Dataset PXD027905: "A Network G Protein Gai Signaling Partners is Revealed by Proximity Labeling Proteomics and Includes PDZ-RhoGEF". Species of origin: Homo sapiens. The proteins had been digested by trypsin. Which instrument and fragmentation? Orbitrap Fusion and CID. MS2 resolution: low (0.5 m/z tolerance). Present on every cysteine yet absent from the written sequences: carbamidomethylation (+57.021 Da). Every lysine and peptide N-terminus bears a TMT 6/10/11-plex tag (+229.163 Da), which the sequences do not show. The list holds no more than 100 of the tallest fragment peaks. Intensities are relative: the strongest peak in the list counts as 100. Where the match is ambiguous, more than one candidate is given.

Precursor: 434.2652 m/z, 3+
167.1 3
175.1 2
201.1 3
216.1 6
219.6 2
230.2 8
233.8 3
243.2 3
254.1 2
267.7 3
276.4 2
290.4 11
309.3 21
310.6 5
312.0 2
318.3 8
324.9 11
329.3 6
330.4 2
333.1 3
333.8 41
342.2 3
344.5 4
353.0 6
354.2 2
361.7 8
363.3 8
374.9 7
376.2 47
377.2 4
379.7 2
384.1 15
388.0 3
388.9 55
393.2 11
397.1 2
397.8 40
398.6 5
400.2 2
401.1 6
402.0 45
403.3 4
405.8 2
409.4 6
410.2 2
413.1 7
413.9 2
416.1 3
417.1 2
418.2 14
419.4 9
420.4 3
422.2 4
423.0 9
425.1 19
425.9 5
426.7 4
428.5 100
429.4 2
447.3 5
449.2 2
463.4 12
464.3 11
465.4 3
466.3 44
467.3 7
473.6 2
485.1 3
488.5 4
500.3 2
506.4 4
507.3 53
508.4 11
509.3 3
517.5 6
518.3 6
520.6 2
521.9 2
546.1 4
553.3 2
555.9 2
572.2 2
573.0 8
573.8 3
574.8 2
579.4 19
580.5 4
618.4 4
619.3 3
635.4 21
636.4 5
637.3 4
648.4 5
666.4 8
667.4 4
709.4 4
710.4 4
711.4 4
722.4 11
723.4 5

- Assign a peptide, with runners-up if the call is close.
  VHLSQMK - confident

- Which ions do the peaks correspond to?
  y1 (376.2); y2 (507.3); y3 (635.4); y4 (722.4); y4 2+ (361.7); y5 2+ (418.2); b1 (329.3); b2 (466.3); b3 (579.4); b3 2+ (290.4); b4 (666.4); b4 2+ (333.8); b5 2+ (397.8); b6 2+ (463.4); b5-H2O 2+ (388.9); b4-H2O 2+ or y6 3+ (324.9); parent-H2O 3+ (428.5); y1 iso1 (377.2); b2 iso1 (467.3); y2 iso1 (508.4); b3 iso1 (580.5); y3 iso1 (636.4); b4 iso1 (667.4); y4 iso1 (723.4)